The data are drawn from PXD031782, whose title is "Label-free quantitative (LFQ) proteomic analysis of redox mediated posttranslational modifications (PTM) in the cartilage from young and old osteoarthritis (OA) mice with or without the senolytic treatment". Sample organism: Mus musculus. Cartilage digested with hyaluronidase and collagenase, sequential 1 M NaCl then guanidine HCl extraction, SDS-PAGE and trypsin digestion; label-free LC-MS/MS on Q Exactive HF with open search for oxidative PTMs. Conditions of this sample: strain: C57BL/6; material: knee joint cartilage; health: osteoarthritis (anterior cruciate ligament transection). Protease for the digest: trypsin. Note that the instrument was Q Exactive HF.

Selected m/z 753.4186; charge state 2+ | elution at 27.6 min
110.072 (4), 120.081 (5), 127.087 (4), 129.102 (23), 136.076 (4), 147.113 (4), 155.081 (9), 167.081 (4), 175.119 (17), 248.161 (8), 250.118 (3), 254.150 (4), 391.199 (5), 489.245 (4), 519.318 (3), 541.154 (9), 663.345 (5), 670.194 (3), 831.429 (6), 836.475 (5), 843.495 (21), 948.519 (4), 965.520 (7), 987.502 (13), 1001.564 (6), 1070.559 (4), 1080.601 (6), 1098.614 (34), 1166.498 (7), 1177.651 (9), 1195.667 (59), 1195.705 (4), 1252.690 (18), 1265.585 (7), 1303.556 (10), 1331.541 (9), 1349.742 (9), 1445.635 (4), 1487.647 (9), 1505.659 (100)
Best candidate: (cam)-VPGPPGTPQVTAVTK
Conf.: fairly high
Lower-ranked matches: -
Theoretical neutral mass: 1504.8249 Da
Precursor error: -1.5 ppm
Share of listed intensity explained: 48%
Source protein: Titin (Ttn, A2ASS6)
Organism: Mus musculus
Ion assignments:
127.09,internal PG-CO
129.10,a1
147.11,y1
155.08,internal PG
248.16,y2
254.15,b2
519.32,y5
663.35,b7
843.50,y8
1001.56,y10
1070.56,b11-H2O
1080.60,y11-H2O
1098.61,y11
1177.65,y12-H2O
1195.67,y12
1252.69,y13
1349.74,y14